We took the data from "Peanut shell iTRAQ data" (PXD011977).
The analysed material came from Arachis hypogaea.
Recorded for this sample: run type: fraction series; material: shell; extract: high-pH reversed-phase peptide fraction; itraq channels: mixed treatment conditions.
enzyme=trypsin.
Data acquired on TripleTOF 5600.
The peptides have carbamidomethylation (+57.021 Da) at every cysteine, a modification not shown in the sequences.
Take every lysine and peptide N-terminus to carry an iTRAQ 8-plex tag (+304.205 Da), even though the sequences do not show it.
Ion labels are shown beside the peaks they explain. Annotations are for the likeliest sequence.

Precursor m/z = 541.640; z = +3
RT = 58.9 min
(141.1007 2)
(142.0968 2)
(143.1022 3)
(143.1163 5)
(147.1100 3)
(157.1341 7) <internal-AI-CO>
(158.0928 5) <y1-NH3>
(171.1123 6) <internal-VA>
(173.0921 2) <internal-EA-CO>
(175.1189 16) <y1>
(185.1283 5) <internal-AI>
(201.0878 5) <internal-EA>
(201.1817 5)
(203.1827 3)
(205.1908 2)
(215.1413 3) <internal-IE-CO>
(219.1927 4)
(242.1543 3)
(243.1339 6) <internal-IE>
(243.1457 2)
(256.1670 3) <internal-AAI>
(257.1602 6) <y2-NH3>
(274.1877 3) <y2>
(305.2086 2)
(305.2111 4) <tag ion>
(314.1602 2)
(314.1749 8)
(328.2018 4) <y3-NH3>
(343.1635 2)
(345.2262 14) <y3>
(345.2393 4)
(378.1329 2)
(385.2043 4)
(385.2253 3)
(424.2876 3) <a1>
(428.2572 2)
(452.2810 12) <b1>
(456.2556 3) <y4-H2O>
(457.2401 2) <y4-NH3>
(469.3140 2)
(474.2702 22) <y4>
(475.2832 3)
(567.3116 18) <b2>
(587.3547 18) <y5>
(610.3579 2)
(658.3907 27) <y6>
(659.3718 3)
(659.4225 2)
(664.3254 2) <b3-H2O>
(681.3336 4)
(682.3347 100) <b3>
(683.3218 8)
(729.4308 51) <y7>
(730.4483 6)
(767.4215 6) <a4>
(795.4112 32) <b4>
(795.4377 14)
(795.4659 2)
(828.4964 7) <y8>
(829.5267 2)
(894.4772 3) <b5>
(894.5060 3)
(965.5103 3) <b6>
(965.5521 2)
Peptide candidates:
#1 FDDLVAAIEAVR | 0.99
Modifications: only the fixed ones; Elemental formula: C66[13C]7H119N18[15N]O22; Monoisotopic mass: 1621.8982 Da; Matched intensity: 78%; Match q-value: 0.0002; Neutral mass: 1621.898 Da; Order not shown by the fragments: none